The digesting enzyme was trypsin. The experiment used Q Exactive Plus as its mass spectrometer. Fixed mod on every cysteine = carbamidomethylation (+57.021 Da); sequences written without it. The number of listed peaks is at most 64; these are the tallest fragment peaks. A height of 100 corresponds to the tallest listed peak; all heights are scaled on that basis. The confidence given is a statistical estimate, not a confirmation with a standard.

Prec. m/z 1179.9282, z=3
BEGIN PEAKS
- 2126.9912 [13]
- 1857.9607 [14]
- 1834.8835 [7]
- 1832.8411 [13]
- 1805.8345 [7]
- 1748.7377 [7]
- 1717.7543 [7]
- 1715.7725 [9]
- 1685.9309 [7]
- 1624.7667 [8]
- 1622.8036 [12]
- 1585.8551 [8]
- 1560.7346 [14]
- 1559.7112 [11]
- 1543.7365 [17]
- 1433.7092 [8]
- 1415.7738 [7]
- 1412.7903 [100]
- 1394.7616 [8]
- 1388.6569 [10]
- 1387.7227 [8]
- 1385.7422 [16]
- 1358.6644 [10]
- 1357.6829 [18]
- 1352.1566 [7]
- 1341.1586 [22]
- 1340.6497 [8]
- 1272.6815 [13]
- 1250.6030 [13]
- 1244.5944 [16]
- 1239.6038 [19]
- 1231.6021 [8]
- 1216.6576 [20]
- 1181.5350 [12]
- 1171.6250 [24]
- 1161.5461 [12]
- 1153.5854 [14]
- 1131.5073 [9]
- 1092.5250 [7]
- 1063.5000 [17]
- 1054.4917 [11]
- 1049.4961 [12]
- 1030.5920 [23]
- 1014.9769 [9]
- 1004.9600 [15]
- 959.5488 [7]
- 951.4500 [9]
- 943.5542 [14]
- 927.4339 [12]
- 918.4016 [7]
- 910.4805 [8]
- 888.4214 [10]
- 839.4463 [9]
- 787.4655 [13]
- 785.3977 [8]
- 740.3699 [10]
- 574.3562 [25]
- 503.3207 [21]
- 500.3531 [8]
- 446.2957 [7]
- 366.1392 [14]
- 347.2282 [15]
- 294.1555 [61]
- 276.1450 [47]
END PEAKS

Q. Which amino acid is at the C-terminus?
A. Residue: lysine (K).

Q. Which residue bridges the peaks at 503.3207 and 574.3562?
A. Difference 71.0355, in line with alanine (A) (residue mass 71.0371).

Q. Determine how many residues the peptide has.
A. 34 residues.

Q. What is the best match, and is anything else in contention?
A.
* GVHPLSCHGWILGEHGDSSVPVWSGVNVAGVSLK, probability 0.99

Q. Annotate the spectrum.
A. 276.1450 (b_3-H2O) | 294.1555 (b_3) | 347.2282 (y_3) | 446.2957 (y_4) | 503.3207 (y_5) | 574.3562 (y_6) | 787.4655 (y_8) | 888.4214 (b_8) | 927.4339 (b_9-H2O) | 943.5542 (y_10) | 1004.9600 (b_19-H2O^2) | 1030.5920 (y_11) | 1054.4917 (b_20-H2O^2) | 1063.5000 (b_20^2) | 1131.5073 (b_10) | 1161.5461 (b_22^2) | 1216.6576 (y_12) | 1244.5944 (b_11) | 1357.6829 (b_12) | 1394.7616 (y_14-H2O) | 1412.7903 (y_14) | 1543.7365 (b_14) | 1622.8036 (y_31^2) | 1685.9309 (y_17) | 1857.9607 (y_19)

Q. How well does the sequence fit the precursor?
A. Against the calculated m/z of 1179.9280, the error is +0.1 ppm.